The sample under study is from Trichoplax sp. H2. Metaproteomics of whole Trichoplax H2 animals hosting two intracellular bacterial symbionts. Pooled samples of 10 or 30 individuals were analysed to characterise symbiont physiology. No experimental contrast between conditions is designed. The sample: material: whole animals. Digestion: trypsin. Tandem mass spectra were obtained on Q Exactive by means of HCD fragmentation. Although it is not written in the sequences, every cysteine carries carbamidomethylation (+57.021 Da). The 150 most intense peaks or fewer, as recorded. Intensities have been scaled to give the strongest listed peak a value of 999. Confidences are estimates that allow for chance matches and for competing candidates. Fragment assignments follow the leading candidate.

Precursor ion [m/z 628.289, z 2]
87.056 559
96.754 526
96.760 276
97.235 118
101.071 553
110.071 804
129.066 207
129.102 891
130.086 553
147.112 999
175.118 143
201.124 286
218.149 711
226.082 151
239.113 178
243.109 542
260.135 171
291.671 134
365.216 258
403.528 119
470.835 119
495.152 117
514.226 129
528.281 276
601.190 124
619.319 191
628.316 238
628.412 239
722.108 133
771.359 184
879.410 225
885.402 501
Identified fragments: 87.06 -> imm N, 101.07 -> a2, 129.07 -> b2, 129.10 -> y1-H2O, 130.09 -> y1-NH3, 147.11 -> y1, 201.12 -> y2-NH3, 218.15 -> y2, 226.08 -> b3-NH3, 243.11 -> b3, 365.22 -> y3, 528.28 -> y4, 771.36 -> y6, 885.40 -> y7
Top candidate: GANQNQDYFAK
Confidence in the match: firm
Mods: none
Molecular formula: C54H78N16O19
Explained intensity: 63%
Source protein: Vesicle tethering protein Uso1/P115-like head domain-containing protein (TRIADDRAFT_24021, B3RTW8)
Precursor neutral mass: 1254.563 Da
Order taken from the database: G1-A2, Q6-D7